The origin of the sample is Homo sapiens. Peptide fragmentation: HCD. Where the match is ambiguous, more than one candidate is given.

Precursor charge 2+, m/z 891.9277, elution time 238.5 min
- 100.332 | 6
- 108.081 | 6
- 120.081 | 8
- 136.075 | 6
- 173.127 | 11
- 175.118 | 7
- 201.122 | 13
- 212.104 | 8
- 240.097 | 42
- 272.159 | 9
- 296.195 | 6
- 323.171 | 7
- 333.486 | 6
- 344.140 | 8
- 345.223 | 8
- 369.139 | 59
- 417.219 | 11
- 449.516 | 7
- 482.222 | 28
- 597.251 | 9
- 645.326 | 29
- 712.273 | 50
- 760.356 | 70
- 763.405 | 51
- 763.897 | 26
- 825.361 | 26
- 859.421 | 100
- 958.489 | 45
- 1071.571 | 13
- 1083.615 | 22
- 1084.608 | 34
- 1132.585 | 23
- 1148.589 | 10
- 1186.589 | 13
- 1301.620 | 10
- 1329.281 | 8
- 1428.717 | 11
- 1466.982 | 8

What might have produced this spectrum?
(-17.03)-QQELDDLVVDLDNQR 0.99

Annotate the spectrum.
y1 +R at 175.118, y3 +NQ at 417.219, y5 +LD at 645.326, y6 +D at 760.356, y7 +V at 859.421, y8 +V at 958.489, y9 +L at 1071.571, y10 +D at 1186.589, y11 +D at 1301.620, b2 +(-17.03)-QQ at 240.097, b3 +E at 369.139, b4 +L at 482.222, b5 +D at 597.251, b6 +D at 712.273, b7 +L at 825.361, a2 at 212.104

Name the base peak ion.
The annotation at m/z 859.421 is y7, which stands for the last 7 residues (VDLDNQR), charge 1+.

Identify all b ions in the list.
b2, b3, b4, b5, b6 and b7.

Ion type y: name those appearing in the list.
y1, y3, y5, y6, y7, y8, y9, y10 and y11.